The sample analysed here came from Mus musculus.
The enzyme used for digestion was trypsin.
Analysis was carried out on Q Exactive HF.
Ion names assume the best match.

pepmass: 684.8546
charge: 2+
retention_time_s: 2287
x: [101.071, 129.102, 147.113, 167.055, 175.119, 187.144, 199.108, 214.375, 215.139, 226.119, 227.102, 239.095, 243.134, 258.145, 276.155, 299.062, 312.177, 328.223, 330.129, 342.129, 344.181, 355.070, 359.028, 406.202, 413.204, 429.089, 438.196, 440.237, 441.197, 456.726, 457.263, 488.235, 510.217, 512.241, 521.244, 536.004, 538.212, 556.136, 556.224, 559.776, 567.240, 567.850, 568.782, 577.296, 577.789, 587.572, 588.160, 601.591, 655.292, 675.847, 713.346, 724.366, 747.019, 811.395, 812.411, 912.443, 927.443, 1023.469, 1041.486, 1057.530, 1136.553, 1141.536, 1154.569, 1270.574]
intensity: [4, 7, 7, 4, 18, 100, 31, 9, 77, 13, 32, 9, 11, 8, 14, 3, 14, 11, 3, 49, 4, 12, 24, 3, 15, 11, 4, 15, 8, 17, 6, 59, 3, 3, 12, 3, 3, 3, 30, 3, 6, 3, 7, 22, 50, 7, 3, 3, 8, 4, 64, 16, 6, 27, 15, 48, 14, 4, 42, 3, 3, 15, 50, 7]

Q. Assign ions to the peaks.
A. 175.119 is y1, 312.177 is y2, 440.237 is y3, 577.296 is y4, 724.366 is y5, 811.395 is y6, 406.202 is y6²⁺, 912.443 is y7, 456.726 is y7²⁺, 1041.486 is y8, 521.244 is y8²⁺, 1154.569 is y9, 577.789 is y9²⁺, 215.139 is b2, 328.223 is b3, 457.263 is b4, 1057.530 is b9, 1023.469 is y8-H2O, 512.241 is y8-H2O²⁺, 1136.553 is y9-H2O, 568.782 is y9-H2O²⁺, 187.144 is a2, 675.847 is prec-H2O²⁺, 243.134 is internal-LE, 344.181 is internal-LET, 101.071 is imm. Q

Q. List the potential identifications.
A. {"TILETSFHQHR": "confident"}

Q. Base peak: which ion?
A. Peak m/z 187.144 -> a2: the first 2 residues (TI), charge 1+, minus CO.

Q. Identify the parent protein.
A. Cytospin-B (Specc1, Q5SXY1), residues 419 to 429.

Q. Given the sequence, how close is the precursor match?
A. theoretical_mz=684.8546; error=0.0 ppm.

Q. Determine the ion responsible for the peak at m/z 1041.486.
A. m/z 1041.486 = y8; the last 8 residues (ETSFHQHR), charge 1+.